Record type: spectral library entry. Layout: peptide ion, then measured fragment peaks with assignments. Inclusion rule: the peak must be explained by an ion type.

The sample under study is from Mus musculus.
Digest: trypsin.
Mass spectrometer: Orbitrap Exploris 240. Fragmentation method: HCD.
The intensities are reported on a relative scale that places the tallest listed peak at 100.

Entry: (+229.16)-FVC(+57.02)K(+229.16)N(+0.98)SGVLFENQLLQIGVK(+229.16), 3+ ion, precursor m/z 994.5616
230.166; 66 <tag ion> / 376.270; 76 <y1> / 377.233; 17 <b1> / 475.337; 18 <y2> / 476.299; 18 <b2>
532.356; 96 <y3> / 554.806; 100 <b5^2> / 626.832; 12 <b7^2> / 645.439; 58 <y4> / 676.365; 22 <b8^2>
732.904; 30 <b9^2> / 733.408; 44 <b9^2 M+1> / 756.466; 21 <y5-NH3> / 773.496; 43 <y5> / 806.441; 14 <b10^2>
806.940; 20 <b10^2 M+1> / 886.577; 36 <y6> / 1108.599; 29 <b5> / 1351.719; 14 <b8>
Estimated confidence: 0.99

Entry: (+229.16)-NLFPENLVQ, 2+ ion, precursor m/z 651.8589
120.079; 14 <Imm-F> / 147.074; 33 <y1> / 199.105; 3 <int PE-CO> / 227.099; 9 <int PE> / 228.131; 2 <y2-H2O>
230.166; 10 <tag ion> / 246.141; 7 <y2> / 341.140; 22 <int PEN> / 344.207; 15 <b1> / 429.295; 12 <a2>
454.223; 3 <int PENL> / 457.290; 48 <b2> / 576.362; 13 <a3> / 604.356; 100 <b3> / 802.454; 4 <a5>
830.446; 32 <b5> / 916.492; 13 <a6> / 944.487; 51 <b6> / 1029.574; 3 <a7> / 1057.576; 3 <b7>
Estimated confidence: 0.99

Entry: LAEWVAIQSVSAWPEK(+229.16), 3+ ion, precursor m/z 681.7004
157.131; 8 <a2> / 159.089; 71 <Imm-W> / 185.126; 14 <b2> / 230.167; 14 <tag ion> / 286.150; 3 <int WV>
301.685; 14 <y3^2> / 314.166; 7 <b3> / 316.124; 3 <int EW> / 357.187; 3 <int WVA> / 376.270; 31 <y1>
387.161; 5 <int AEW> / 397.181; 3 <int EWV-H2O> / 415.192; 3 <int EWV> / 472.248; 3 <a4> / 486.227; 6 <int AEWV>
500.243; 6 <b4> / 505.310; 25 <y2> / 599.308; 6 <b5> / 602.361; 100 <y3> / 642.350; 3 <a6>
670.345; 11 <b6> / 783.427; 4 <b7> / 788.437; 11 <y4> / 859.474; 3 <y5> / 946.503; 4 <y6>
Estimated confidence: 0.99